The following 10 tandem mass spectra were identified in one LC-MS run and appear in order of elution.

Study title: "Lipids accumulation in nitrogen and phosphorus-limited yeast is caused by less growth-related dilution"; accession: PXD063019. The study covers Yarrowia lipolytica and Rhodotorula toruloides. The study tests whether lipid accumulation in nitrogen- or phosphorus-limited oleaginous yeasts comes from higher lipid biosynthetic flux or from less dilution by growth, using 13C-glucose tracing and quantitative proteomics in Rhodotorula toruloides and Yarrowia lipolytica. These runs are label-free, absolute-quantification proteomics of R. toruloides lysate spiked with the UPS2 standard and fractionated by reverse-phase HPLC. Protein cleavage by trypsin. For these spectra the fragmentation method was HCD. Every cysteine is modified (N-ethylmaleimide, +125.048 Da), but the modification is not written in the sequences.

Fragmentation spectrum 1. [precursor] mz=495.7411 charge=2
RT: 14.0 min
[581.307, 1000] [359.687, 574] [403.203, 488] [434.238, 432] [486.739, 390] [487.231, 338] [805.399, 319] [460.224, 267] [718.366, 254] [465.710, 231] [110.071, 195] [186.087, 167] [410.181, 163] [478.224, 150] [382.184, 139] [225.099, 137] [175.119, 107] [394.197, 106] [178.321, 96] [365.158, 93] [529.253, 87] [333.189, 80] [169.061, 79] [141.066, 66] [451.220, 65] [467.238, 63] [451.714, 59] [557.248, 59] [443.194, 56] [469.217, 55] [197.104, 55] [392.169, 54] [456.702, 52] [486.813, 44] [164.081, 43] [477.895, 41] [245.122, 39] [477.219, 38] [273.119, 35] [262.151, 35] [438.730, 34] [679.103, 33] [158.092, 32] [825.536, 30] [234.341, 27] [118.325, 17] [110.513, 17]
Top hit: ANSHFTASR (near certain, 99%)
Assignments:
m/z 581.307: y5
m/z 359.687: y6²⁺
m/z 403.203: y7²⁺
m/z 434.238: y4
m/z 486.739: precursor-H2O²⁺
m/z 487.231: precursor-NH3²⁺
m/z 805.399: y7
m/z 460.224: y8²⁺
m/z 718.366: y6
m/z 110.071: immonium H
m/z 186.087: b2
m/z 410.181: b4
m/z 382.184: a4
m/z 225.099: internal SH
m/z 175.119: y1
m/z 394.197: y7-H2O²⁺
m/z 529.253: a5
m/z 333.189: y3
m/z 169.061: b2-NH3
m/z 451.220: y8-H2O²⁺
m/z 451.714: y8-NH3²⁺
m/z 557.248: b5
m/z 197.104: internal SH-CO
m/z 392.169: b4-H2O
m/z 273.119: b3
m/z 262.151: y2
m/z 158.092: a2

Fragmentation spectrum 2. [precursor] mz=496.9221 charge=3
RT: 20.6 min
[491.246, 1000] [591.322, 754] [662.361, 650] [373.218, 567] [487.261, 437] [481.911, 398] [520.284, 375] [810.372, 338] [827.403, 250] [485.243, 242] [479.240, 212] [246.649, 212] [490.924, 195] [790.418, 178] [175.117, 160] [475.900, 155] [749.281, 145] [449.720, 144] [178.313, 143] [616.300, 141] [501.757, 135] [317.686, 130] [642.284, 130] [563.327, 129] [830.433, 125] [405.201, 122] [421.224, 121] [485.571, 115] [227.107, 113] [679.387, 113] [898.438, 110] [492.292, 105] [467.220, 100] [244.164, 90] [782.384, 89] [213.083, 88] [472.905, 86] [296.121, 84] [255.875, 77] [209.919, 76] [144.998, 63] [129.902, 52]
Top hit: TRYVAAQT(-18.01)ENPTR (very likely, 85%)
Assignments:
m/z 491.246: precursor-NH3³⁺
m/z 591.322: b5
m/z 662.361: b6
m/z 373.218: y3
m/z 487.261: y4
m/z 520.284: b4
m/z 810.372: y7-NH3
m/z 827.403: y7
m/z 485.243: y9²⁺
m/z 490.924: precursor-H2O³⁺
m/z 790.418: b7
m/z 175.117: y1
m/z 449.720: y8²⁺
m/z 616.300: y5
m/z 501.757: b9²⁺
m/z 563.327: a5
m/z 405.201: y7-H2O²⁺
m/z 421.224: b3
m/z 898.438: y8
m/z 492.292: a4

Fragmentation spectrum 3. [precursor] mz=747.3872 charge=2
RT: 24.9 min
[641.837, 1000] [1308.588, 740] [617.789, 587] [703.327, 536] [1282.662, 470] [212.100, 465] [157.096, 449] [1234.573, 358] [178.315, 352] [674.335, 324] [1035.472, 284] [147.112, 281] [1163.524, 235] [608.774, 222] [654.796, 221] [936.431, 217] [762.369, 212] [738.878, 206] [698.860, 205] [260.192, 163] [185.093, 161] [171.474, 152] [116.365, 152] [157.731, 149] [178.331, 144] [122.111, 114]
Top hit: PNPGDRPTAEQALK (very likely, 90%)
Assignments:
m/z 641.837: y12²⁺
m/z 617.789: b12²⁺
m/z 1282.662: y12
m/z 212.100: b2
m/z 1234.573: b12
m/z 674.335: b13²⁺
m/z 1035.472: b10
m/z 147.112: y1
m/z 1163.524: b11
m/z 608.774: b12-H2O²⁺
m/z 738.878: precursor-NH3²⁺
m/z 698.860: y13²⁺
m/z 260.192: y2

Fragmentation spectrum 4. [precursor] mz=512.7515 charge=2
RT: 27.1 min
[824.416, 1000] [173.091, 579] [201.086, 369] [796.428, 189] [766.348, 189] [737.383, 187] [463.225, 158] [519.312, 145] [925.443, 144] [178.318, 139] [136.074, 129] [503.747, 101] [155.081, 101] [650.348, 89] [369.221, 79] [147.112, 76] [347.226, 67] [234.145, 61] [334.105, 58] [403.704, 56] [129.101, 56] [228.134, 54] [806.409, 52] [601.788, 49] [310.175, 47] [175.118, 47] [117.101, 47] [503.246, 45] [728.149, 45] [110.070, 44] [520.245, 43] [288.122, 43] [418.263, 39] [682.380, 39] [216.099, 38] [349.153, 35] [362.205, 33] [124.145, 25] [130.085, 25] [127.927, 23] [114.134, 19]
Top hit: AESSMTALSK (near certain, 99%)
Assignments:
m/z 824.416: y8
m/z 173.091: a2
m/z 201.086: b2
m/z 737.383: y7
m/z 519.312: y5
m/z 503.747: precursor-H2O²⁺
m/z 650.348: y6
m/z 147.112: y1
m/z 347.226: y3
m/z 234.145: y2
m/z 403.704: y8-H2O²⁺
m/z 129.101: y1-H2O
m/z 806.409: y8-H2O
m/z 288.122: b3
m/z 418.263: y4
m/z 130.085: y1-NH3

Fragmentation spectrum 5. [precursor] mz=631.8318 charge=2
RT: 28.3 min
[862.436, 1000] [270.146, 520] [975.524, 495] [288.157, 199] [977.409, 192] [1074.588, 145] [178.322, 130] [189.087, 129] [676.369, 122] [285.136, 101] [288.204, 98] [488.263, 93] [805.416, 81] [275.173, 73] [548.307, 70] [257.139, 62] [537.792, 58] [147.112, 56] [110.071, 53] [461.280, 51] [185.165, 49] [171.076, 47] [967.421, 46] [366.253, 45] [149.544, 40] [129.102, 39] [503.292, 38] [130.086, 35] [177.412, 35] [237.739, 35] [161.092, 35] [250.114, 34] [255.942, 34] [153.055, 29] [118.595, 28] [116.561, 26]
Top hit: STVLGEQSSVQK (near certain, 99%)
Assignments:
m/z 862.436: y8
m/z 270.146: b3-H2O
m/z 975.524: y9
m/z 288.157: b3
m/z 1074.588: y10
m/z 189.087: b2
m/z 676.369: y6
m/z 488.263: y9²⁺
m/z 805.416: y7
m/z 275.173: y2
m/z 548.307: y5
m/z 537.792: y10²⁺
m/z 147.112: y1
m/z 461.280: y4
m/z 171.076: b2-H2O
m/z 129.102: y1-H2O
m/z 130.086: y1-NH3
m/z 161.092: a2

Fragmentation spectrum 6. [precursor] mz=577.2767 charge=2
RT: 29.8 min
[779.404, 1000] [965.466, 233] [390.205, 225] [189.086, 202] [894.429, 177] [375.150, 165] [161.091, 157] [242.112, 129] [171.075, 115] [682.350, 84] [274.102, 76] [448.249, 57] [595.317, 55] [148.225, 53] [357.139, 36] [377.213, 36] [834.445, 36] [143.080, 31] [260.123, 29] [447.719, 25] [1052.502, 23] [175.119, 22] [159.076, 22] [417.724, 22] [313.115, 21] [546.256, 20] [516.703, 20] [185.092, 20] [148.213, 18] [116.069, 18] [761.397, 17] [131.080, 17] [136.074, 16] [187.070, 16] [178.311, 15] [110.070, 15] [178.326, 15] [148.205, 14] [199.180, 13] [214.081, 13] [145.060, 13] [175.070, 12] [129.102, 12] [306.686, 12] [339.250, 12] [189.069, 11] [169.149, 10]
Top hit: TSADPSFATTR (near certain, 99%)
Assignments:
m/z 779.404: y7
m/z 965.466: y9
m/z 390.205: y7²⁺
m/z 189.086: b2
m/z 894.429: y8
m/z 375.150: b4
m/z 161.091: a2
m/z 242.112: b3-H2O
m/z 171.075: b2-H2O
m/z 682.350: y6
m/z 274.102: internal SAD
m/z 448.249: y4
m/z 595.317: y5
m/z 357.139: b4-H2O
m/z 377.213: y3
m/z 260.123: b3
m/z 447.719: y8²⁺
m/z 1052.502: y10
m/z 175.119: y1
m/z 159.076: internal SA
m/z 185.092: internal PS
m/z 761.397: y7-H2O
m/z 131.080: internal SA-CO
m/z 187.070: internal AD

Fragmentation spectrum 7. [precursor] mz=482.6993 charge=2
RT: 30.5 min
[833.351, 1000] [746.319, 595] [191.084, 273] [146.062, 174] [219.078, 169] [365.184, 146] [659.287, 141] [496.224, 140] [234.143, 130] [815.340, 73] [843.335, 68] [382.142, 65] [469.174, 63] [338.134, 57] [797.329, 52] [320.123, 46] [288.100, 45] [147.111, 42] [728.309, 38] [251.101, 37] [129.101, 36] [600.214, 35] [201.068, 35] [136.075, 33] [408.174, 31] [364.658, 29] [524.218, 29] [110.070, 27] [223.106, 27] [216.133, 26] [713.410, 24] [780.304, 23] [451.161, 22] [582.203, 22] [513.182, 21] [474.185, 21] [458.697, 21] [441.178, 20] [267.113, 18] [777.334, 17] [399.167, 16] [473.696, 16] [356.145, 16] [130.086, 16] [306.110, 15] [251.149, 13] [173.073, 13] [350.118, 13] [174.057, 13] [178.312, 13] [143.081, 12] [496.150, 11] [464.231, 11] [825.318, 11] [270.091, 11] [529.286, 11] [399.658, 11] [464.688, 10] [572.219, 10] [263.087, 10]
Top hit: MSSYMMSK (near certain, 99%)
Assignments:
m/z 833.351: y7
m/z 746.319: y6
m/z 191.084: a2
m/z 219.078: b2
m/z 365.184: y3
m/z 659.287: y5
m/z 496.224: y4
m/z 234.143: y2
m/z 815.340: y7-H2O
m/z 382.142: internal SYM
m/z 469.174: b4
m/z 338.134: internal SSY
m/z 320.123: internal SSY-H2O
m/z 288.100: b3-H2O
m/z 147.111: y1
m/z 728.309: y6-H2O
m/z 251.101: internal SY
m/z 129.101: y1-H2O
m/z 600.214: b5
m/z 201.068: b2-H2O
m/z 136.075: immonium Y
m/z 408.174: y7-H2O²⁺
m/z 364.658: y6-H2O²⁺
m/z 223.106: internal SY-CO
m/z 216.133: y2-H2O
m/z 451.161: b4-H2O
m/z 582.203: b5-H2O
m/z 513.182: internal SYMM
m/z 474.185: precursor-NH3²⁺
m/z 441.178: a4
m/z 473.696: precursor-H2O²⁺
m/z 130.086: y1-NH3
m/z 306.110: b3
m/z 350.118: internal MMS
m/z 572.219: a5
m/z 263.087: internal MM

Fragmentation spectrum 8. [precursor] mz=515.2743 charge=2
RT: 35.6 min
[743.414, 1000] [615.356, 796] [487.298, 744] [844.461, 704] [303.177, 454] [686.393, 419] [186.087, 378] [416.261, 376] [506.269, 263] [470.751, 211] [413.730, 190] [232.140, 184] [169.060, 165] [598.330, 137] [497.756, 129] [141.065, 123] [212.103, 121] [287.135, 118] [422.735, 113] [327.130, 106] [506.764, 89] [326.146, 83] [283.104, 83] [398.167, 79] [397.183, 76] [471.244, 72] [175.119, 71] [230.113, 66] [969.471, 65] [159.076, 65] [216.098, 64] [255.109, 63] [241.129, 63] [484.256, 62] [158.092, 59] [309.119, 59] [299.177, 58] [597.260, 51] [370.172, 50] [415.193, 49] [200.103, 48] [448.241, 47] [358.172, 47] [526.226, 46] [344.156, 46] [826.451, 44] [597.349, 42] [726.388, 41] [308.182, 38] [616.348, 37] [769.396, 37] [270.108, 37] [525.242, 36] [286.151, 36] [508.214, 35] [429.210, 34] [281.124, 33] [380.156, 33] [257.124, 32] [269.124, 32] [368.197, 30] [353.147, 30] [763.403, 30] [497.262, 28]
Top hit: ANTGAQAIAGR (near certain, 99%)
Assignments:
m/z 743.414: y8
m/z 615.356: y6
m/z 487.298: y5
m/z 844.461: y9
m/z 303.177: y3
m/z 686.393: y7
m/z 186.087: b2
m/z 416.261: y4
m/z 506.269: precursor-H2O²⁺
m/z 470.751: y10-H2O²⁺
m/z 413.730: y9-H2O²⁺
m/z 232.140: y2
m/z 169.060: b2-NH3
m/z 598.330: y6-NH3
m/z 141.065: internal TG-H2O
m/z 212.103: internal TGA-H2O
m/z 287.135: b3
m/z 422.735: y9²⁺
m/z 327.130: b4-NH3
m/z 506.764: precursor-NH3²⁺
m/z 326.146: b4-H2O
m/z 398.167: b5-NH3
m/z 397.183: b5-H2O
m/z 471.244: y10-NH3²⁺
m/z 175.119: y1
m/z 230.113: internal TGA
m/z 159.076: internal TG
m/z 216.098: internal NT
m/z 158.092: a2
m/z 597.260: b7-NH3
m/z 415.193: b5
m/z 200.103: internal AQ
m/z 358.172: internal TGAQ
m/z 526.226: b6-NH3
m/z 344.156: b4
m/z 826.451: y9-H2O
m/z 726.388: y8-NH3
m/z 308.182: y6²⁺
m/z 270.108: b3-NH3
m/z 525.242: b6-H2O
m/z 286.151: y3-NH3
m/z 257.124: internal GAQ
m/z 269.124: b3-H2O

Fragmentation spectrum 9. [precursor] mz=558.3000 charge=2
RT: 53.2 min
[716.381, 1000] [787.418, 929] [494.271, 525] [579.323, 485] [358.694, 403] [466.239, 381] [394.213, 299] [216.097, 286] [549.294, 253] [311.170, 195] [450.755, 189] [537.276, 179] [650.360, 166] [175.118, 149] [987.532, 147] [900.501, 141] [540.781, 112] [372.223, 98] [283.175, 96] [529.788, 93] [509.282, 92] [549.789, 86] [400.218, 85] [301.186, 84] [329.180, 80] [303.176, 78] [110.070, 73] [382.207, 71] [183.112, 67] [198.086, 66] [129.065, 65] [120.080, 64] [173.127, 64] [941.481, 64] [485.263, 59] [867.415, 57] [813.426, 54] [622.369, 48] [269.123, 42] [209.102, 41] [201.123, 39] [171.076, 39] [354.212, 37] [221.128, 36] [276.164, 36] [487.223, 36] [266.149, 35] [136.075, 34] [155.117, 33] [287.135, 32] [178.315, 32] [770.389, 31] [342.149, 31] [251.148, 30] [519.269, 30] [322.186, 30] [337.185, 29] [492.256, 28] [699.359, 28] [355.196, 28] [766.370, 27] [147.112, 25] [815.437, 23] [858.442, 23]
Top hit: GASLAHLYQR (near certain, 99%)
Assignments:
m/z 716.381: y5
m/z 787.418: y6
m/z 494.271: y8²⁺
m/z 579.323: y4
m/z 358.694: y5²⁺
m/z 466.239: y3
m/z 394.213: y6²⁺
m/z 216.097: b3
m/z 549.294: precursor-H2O²⁺
m/z 311.170: b4-H2O
m/z 450.755: y7²⁺
m/z 537.276: b6
m/z 650.360: b7
m/z 175.118: y1
m/z 987.532: y8
m/z 900.501: y7
m/z 372.223: a5
m/z 529.788: y9²⁺
m/z 509.282: a6
m/z 549.789: precursor-NH3²⁺
m/z 400.218: b5
m/z 301.186: a4
m/z 329.180: b4
m/z 303.176: y2
m/z 110.070: immonium H
m/z 382.207: b5-H2O
m/z 183.112: internal SL-H2O
m/z 198.086: b3-H2O
m/z 129.065: b2
m/z 173.127: internal SL-CO
m/z 941.481: b9
m/z 485.263: y8-H2O²⁺
m/z 813.426: b8
m/z 622.369: a7
m/z 209.102: internal AH
m/z 201.123: internal SL
m/z 136.075: immonium Y
m/z 770.389: y6-NH3
m/z 251.148: internal HL
m/z 519.269: b6-H2O
m/z 322.186: internal LAH
m/z 699.359: y5-NH3

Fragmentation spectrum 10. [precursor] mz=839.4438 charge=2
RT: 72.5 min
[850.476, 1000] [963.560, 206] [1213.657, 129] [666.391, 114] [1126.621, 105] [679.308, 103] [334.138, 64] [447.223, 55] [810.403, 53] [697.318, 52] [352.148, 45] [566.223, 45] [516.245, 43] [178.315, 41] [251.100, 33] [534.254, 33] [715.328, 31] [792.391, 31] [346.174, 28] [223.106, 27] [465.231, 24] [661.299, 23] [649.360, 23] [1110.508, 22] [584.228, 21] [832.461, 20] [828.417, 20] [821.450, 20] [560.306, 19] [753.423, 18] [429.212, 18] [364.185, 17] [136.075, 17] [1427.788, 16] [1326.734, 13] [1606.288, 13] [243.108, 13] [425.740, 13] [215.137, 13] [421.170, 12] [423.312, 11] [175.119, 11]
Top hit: SYTLSYLPSPPPSLR (near certain, 99%)
Assignments:
m/z 850.476: y8
m/z 963.560: y9
m/z 1213.657: y11
m/z 666.391: y6
m/z 1126.621: y10
m/z 334.138: b3-H2O
m/z 447.223: b4-H2O
m/z 810.403: b7-H2O
m/z 697.318: b6-H2O
m/z 352.148: b3
m/z 251.100: b2
m/z 534.254: b5-H2O
m/z 715.328: b6
m/z 346.174: internal LSY-H2O
m/z 223.106: a2
m/z 465.231: b4
m/z 649.360: y6-NH3
m/z 832.461: y8-H2O
m/z 828.417: b7
m/z 753.423: y7
m/z 364.185: internal LSY
m/z 136.075: immonium Y
m/z 1427.788: y13
m/z 1326.734: y12
m/z 425.740: y8²⁺
m/z 215.137: internal TL
m/z 175.119: y1